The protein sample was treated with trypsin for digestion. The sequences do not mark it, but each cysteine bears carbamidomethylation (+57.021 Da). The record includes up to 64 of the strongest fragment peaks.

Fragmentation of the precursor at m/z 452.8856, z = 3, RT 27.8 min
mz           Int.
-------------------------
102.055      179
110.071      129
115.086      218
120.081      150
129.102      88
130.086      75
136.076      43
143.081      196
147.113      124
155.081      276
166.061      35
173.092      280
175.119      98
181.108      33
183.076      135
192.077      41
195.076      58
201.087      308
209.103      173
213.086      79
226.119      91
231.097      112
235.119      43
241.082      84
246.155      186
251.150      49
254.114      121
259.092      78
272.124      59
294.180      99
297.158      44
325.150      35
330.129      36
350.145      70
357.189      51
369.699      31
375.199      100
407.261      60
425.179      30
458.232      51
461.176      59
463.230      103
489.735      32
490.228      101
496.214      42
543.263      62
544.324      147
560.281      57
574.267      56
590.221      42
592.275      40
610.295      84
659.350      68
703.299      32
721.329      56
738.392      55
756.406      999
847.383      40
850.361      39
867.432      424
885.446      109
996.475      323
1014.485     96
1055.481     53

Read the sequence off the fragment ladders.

In neutral form, the 3+ precursor at m/z 452.8856 has a mass of 1355.635 Da.

y ladder, starting at 19.018 for water plus a proton, read from the C-terminus:
y1 147.113: +128.095 = K
y2 294.180: +147.067 = F
y3 407.261: +113.081 = L/I
y4 544.324: +137.063 = H
y5 659.350: +115.026 = D
y6 756.406: +97.056 = P
y7 885.446: +129.040 = E
y8 1014.485: +129.039 = E
Going from the last y ion to the whole peptide (MH+): 342.16 = a gap, left open

With a proton (1.007) as the starting point, the b ladder from the N-terminus reads:
b2 201.087: +200.080 = a gap, perhaps A + E
b3 272.124: +71.037 = A

Across the two ladders, b 272.124 to the complement of y 1014.485: 71.04 = A

Putting the steps together: [gap 200.080]AAEEPDHLFK. This is not a full sequence. Read L as L or I.

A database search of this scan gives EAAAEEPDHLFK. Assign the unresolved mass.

The gap of 200.080 is EA, calculated 200.080.
Its calculated mass is 1355.636 Da, and the precursor gives 1355.635.

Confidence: very high
Labelled peaks:
m/z 102.055: a1
m/z 110.071: Imm-H
m/z 115.086: AA-CO internal
m/z 120.081: Imm-F
m/z 129.102: y1-H2O
m/z 130.086: y1-NH3
m/z 143.081: AA internal
m/z 147.113: y1
m/z 173.092: a2
m/z 183.076: b2-H2O
m/z 201.087: b2
m/z 213.086: PD internal
m/z 231.097: EE-CO internal
m/z 241.082: EE-H2O internal
m/z 251.150: HL internal
m/z 254.114: b3-H2O
m/z 259.092: EE internal
m/z 272.124: b3
m/z 294.180: y2
m/z 325.150: b4-H2O
m/z 330.129: AEE internal
m/z 350.145: PDH internal
m/z 369.699: y6-H2O++
m/z 407.261: y3
m/z 463.230: PDHL internal
m/z 543.263: y9++
m/z 544.324: y4
m/z 610.295: PDHLF internal
m/z 659.350: y5
m/z 738.392: y6-H2O
m/z 756.406: y6
m/z 867.432: y7-H2O
m/z 885.446: y7
m/z 996.475: y8-H2O
m/z 1014.485: y8